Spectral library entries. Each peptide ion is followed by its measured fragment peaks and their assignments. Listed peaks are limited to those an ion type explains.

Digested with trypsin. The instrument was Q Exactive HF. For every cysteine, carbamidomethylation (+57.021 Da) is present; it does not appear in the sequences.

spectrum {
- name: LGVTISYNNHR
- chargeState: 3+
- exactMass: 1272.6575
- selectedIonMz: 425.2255
Ion m/z  relative abundance  assignment
136.076  28.90  Imm-Y
143.118  10.90  a2
171.114  14.77  b2
175.120  29.38  y1
240.135  11.45  GVT-H2O internal
258.147  16.04  GVT internal
312.178  12.18  y2
395.684  21.00  y6²⁺
452.227  12.44  y7²⁺
540.266  11.94  y4
703.340  16.70  y5
790.361  100.00  y6
903.447  15.99  y7
1004.497  16.03  y8
}
ID confidence: near certain

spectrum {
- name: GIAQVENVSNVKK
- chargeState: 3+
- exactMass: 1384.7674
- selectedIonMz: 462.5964
Ion m/z  relative abundance  assignment
129.102  18.58  y1-H2O
130.087  4.66  y1-NH3
143.118  100.00  a2
147.113  8.50  y1
171.113  22.30  b2
200.103  36.45  AQ internal
201.124  4.50  VE-CO internal
229.119  4.30  VE internal
275.208  6.91  y2
299.173  4.77  AQV internal
301.152  4.12  NVS internal
343.164  2.60  VEN internal
374.280  2.60  y3
488.317  2.79  y4
508.790  4.22  y9²⁺
563.817  4.10  y10-H2O²⁺
564.310  7.71  y10-NH3²⁺
575.352  18.13  y5
674.420  5.48  y6
788.463  13.13  y7
899.496  3.16  y8-H2O
917.504  19.17  y8
1016.574  17.30  y9
}
ID confidence: near certain

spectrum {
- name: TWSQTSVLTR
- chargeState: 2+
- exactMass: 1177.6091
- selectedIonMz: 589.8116
Ion m/z  relative abundance  assignment
159.092  7.45  Imm-W
175.119  32.84  y1
215.140  17.75  LT internal
260.139  54.39  a2
276.168  6.06  y2
288.133  26.37  b2
389.253  5.07  y3
575.354  6.49  y5
676.397  16.27  y6
804.454  11.94  y7
873.488  5.64  y8-H2O
874.479  7.42  y8-NH3
891.489  100.00  y8
}
ID confidence: near certain